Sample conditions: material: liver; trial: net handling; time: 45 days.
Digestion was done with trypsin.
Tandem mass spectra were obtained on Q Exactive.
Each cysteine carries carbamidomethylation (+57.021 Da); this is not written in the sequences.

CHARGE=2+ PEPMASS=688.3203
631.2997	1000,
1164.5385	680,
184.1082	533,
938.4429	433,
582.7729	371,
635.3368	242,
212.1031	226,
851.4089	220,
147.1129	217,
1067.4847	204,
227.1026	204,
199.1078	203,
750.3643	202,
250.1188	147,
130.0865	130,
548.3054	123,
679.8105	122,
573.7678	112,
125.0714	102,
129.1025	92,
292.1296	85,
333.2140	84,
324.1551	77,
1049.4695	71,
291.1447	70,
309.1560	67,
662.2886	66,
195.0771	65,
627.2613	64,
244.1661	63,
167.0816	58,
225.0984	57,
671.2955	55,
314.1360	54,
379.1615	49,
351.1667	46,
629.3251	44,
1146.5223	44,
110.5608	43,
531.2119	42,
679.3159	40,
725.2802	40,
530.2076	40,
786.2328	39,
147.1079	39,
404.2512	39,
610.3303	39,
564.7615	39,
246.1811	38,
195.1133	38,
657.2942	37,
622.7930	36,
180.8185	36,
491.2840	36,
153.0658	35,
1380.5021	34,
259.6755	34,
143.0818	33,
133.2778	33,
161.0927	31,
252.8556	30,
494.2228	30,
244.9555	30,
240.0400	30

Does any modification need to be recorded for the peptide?
None.

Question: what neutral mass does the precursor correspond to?
1374.626 Da [(m/z − 1.00728) × 2].

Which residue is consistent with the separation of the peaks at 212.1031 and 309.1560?
Spacing 97.0529 -> proline (P), residue mass 97.0528.

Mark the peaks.
y1 +K at 147.1129, y2 +V at 246.1811, y3 +S at 333.2140, y4 +A at 404.2512, y5 +S at 491.2840, y6 +G at 548.3054, y7 +S at 635.3368, y8 +D at 750.3643, y9 +T at 851.4089, y10 +S at 938.4429, y11 +E at 1067.4847, y12 +P at 1164.5385, y12(2+) at 582.7729, y13(2+) +P at 631.2997, b2 +NP at 212.1031, b3 +P at 309.1560, y1-H2O at 129.1025, y1-NH3 at 130.0865, y11-H2O at 1049.4695, y12-H2O at 1146.5223, y12-H2O(2+) at 573.7678, b2-NH3 at 195.0771, b3-H2O at 291.1447, b3-NH3 at 292.1296, a2 at 184.1082, parent-H2O(2+) at 679.3159, parent-NH3(2+) at 679.8105, int PP at 195.1133, int PE-CO at 199.1078, int PE at 227.1026, int PES at 314.1360, int PPE at 324.1551, int PESTD at 530.2076, int PPESTD at 627.2613

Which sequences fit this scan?
NPPESTDSGSASVK (99%)

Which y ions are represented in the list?
y1, y2, y3, y4, y5, y6, y7, y8, y9, y10, y11, y12 and y13.

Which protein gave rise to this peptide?
Eukaryotic translation initiation factor 5 (EIF5, A0A671WIA6), residues 144 to 157.